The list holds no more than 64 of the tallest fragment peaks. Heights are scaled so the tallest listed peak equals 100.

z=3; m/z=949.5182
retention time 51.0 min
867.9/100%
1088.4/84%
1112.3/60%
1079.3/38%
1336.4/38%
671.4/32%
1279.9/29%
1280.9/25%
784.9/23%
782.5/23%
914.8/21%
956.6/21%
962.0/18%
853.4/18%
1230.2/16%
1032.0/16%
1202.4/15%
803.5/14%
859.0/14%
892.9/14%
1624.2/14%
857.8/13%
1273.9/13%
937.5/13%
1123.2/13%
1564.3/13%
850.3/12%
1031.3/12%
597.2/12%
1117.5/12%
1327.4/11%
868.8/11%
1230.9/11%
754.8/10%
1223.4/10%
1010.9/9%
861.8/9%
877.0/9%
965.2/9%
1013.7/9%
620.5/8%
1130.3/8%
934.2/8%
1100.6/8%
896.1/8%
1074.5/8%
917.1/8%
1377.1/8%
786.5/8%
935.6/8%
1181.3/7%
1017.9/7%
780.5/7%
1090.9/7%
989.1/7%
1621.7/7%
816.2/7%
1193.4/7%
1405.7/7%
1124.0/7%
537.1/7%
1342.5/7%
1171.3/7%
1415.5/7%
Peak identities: 671.4: y6 | 956.6: y9 +GDI | 1112.3: y11 +GV | 1223.4: b12 | 1621.7: b16 | 867.9: b17^2 +I | 1088.4: b22^2 | 1117.5: b23^2 +G | 1230.9: b25^2 +NI | 935.6: b9-18 | 859.0: b17-18^2 | 1032.0: b21^2 or y21^2 | 1336.4: b27^2 or b13
Matches:
1. MHMTGQVPAGNVLIDGIGVGDIGNIVLR [firm]
Modified residues: none
Error: +13.5 ppm
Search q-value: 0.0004
Species: Trichococcus patagoniensis
Neutral mass: 2845.533 Da

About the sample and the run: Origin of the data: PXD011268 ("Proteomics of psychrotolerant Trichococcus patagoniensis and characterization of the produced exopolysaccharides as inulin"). The sample is from Trichococcus patagoniensis. The sample: strain: DSM 18806T; material: cells; treatment: growth at 0 °C; extract: French press lysate, in-gel tryptic digest; fraction: gel slice b. The peptides result from digestion with trypsin. The measurements used LTQ Orbitrap as the mass spectrometer and CID for fragmentation. Fragments were measured at unit resolution, so match them within 0.5 m/z.